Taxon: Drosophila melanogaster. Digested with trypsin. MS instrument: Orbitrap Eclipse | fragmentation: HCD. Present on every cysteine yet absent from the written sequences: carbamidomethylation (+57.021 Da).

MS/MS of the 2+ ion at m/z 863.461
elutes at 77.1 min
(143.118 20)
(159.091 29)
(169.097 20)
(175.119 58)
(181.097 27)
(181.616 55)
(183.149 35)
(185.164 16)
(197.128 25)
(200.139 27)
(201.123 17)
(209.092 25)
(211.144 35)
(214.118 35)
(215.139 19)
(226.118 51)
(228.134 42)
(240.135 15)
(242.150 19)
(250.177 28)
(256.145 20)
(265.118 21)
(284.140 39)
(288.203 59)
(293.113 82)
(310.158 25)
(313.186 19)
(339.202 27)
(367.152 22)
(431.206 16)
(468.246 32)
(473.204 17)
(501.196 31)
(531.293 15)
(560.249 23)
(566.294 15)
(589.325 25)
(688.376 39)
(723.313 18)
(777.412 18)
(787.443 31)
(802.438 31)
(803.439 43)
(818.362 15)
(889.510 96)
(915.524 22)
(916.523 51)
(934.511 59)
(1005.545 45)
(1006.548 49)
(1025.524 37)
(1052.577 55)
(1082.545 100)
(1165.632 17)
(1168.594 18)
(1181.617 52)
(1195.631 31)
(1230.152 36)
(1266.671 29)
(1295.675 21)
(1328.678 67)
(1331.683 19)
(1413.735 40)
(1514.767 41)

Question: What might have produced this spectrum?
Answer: AAAVFALGTFISSVTDR (0.99)

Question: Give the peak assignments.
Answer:
y1	175.12
b3	214.12
internal AAV	242.15
b4	313.19
b6	531.29
y7	777.41
b9	802.44
y9	1025.52
y10	1082.55
y11	1195.63
y12	1266.67
y13	1413.74

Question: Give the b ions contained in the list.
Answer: b3, b4, b6 and b9.

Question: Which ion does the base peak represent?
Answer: The peak at m/z 1082.545 is assigned to y10, which represents the last 10 residues (GTFISSVTDR), charge 1+.

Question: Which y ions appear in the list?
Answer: y1, y7, y9, y10, y11, y12 and y13.